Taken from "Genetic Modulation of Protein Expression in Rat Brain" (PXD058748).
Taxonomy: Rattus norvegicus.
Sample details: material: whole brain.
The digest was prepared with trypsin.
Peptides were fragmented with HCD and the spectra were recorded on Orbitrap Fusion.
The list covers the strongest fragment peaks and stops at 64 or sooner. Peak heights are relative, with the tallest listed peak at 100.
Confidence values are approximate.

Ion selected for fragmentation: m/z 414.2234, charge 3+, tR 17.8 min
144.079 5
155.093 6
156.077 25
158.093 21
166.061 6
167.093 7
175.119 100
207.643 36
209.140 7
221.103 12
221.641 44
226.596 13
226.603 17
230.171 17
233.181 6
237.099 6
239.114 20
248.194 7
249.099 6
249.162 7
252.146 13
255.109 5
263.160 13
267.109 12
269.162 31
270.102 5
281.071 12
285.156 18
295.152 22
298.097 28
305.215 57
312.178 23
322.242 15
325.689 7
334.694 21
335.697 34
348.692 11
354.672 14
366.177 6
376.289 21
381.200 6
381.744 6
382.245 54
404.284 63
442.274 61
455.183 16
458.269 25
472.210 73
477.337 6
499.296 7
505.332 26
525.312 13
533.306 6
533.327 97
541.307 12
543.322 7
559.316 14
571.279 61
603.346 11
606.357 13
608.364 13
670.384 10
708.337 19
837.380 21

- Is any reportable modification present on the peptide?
  Yes, specifically a TMTpro tag on the N-terminus and carbamidomethylation on C5.

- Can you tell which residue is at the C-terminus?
  Arginine [R].

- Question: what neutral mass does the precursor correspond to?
  The value is 1239.648 Da, the product of (m/z − 1.00728) and 3.

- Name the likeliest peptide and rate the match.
  [TMTpro]-VEHVC[Carbamidomethyl]HR 0.99

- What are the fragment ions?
  158.093 is y1-NH3; 175.119 is y1; 239.114 is int. EH-CO; 249.099 is int. EH-H2O; 267.109 is int. EH; 270.102 is int. C[Carbamidomethyl]H-CO; 295.152 is y2-NH3; 298.097 is int. C[Carbamidomethyl]H; 305.215 is whole tag; 312.178 is y2; 335.697 is b3(2+); 354.672 is y5(2+); 366.177 is int. EHV; 376.289 is a1; 404.284 is b1; 455.183 is y3-NH3; 472.210 is y3; 505.332 is a2; 533.327 is b2; 571.279 is y4; 670.384 is b3; 708.337 is y5; 837.380 is y6